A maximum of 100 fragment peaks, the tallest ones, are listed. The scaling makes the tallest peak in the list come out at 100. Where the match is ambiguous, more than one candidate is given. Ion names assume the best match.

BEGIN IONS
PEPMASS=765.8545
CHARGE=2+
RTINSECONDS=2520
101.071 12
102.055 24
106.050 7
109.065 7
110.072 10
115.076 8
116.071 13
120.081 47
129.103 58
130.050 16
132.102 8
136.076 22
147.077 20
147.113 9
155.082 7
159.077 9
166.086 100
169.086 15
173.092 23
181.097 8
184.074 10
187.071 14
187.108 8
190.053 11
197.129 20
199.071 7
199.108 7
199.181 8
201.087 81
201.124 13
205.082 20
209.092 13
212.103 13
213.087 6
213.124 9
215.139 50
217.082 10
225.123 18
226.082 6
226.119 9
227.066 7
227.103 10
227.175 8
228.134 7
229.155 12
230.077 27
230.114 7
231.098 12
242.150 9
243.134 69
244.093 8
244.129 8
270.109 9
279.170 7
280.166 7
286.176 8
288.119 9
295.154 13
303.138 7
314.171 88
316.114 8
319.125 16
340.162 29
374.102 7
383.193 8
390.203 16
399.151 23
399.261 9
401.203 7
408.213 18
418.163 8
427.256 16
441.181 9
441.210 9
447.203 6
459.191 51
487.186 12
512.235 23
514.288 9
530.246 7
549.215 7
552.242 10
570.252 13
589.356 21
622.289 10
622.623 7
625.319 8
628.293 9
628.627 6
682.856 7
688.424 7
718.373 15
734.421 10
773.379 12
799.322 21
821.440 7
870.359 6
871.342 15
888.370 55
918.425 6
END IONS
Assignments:
205.082	y_2
319.125	y_3
549.215	y_5
888.370	y_8
201.087	b_2
314.171	b_3
427.256	b_4
514.288	b_5
187.071	y_2-18
870.359	y_8-18
871.342	y_8-17
625.319	b_6-18
173.092	a_2
286.176	a_3
399.261	a_4
340.162	internal-PNQ
441.210	internal-PNQT
570.252	internal-PNQTE
101.071	imm(Q)
102.055	imm(E)
Best candidate: AELLSEPNQTENDA (0.99)
Precursor error: +6.5 ppm
Matched intensity: 28%
Backbone bonds with an ion: 8 of 13
Species: Mus musculus
Precursor neutral mass: 1529.694 Da
Residues the ladder does not order: A1-E2, P7-Q9, T10-E11, D13-A14

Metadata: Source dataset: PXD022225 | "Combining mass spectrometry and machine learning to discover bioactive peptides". Material from Mus musculus was analysed. Heat-stabilized tissue extracted with 0.5% acetic acid or 6 M urea, 10 kDa MWCO filtration, C8 StageTips, no reduction/alkylation; nano-LC C18 160 min gradient on Q Exactive/QE HF, top6 HCD DDA. Sample details: material: brain; strain: C57BL/KS; genotype: Lepr db/+; health: lean control; time: age 15 weeks. The samples were not digested with a protease. Precursor fragmentation: HCD.